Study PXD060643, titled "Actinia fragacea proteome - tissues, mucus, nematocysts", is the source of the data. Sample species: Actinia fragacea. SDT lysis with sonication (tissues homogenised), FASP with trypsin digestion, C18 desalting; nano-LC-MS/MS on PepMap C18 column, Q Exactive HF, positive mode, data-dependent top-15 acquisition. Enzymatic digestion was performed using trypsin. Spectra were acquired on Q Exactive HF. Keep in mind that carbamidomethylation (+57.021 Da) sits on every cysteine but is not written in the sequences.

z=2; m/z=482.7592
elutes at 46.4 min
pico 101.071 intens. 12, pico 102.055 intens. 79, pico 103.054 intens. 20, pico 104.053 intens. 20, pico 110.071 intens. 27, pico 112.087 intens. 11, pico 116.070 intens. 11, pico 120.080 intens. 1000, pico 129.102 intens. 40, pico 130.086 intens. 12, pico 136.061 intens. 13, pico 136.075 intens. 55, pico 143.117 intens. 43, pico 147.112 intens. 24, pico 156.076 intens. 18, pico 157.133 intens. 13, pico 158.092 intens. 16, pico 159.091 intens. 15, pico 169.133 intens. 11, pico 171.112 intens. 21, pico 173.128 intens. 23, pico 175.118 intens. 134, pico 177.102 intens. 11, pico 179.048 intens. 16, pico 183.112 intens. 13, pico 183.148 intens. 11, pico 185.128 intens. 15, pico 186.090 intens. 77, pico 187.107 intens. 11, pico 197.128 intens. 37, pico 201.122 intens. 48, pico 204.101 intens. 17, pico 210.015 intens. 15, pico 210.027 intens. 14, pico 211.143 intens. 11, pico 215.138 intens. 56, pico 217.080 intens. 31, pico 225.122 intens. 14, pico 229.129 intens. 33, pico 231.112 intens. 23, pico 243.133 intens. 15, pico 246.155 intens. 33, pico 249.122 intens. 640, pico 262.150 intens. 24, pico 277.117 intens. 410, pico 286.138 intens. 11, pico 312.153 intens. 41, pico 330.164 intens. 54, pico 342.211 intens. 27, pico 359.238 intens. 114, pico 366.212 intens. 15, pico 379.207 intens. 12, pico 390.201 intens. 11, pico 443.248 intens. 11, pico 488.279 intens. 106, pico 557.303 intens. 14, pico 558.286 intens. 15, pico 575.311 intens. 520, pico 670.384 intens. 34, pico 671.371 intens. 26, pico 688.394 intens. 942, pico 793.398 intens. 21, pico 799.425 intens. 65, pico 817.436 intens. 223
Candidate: FELSELAR
Probability correct: 0.99
Modifications: none | Error: +1.3 ppm | Backbone bonds with an ion: 7 of 7 | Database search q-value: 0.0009 | Protein: Calbindin-32-like isoform X1 (LOC116306424, A0A6P8J2P9) | Measured neutral mass: 963.504 Da | Residues the ladder does not order: none
Ions assigned: 102.055 -> immonium E, 112.087 -> immonium R-NH3, 120.080 -> immonium F, 157.133 -> internal LA-CO, 158.092 -> y1-NH3, 173.128 -> internal LS-CO, 175.118 -> y1, 183.112 -> internal LS-H2O, 185.128 -> internal LA, 201.122 -> internal LS, 215.138 -> internal EL-CO, 217.080 -> internal SE, 225.122 -> internal EL-H2O, 229.129 -> y2-NH3, 243.133 -> internal EL, 246.155 -> y2, 249.122 -> a2, 277.117 -> b2, 312.153 -> internal ELS-H2O, 330.164 -> internal ELS, 342.211 -> y3-NH3, 359.238 -> y3, 390.201 -> b3, 443.248 -> internal LSEL, 488.279 -> y4, 557.303 -> y5-H2O, 558.286 -> y5-NH3, 575.311 -> y5, 670.384 -> y6-H2O, 671.371 -> y6-NH3, 688.394 -> y6, 799.425 -> y7-H2O, 817.436 -> y7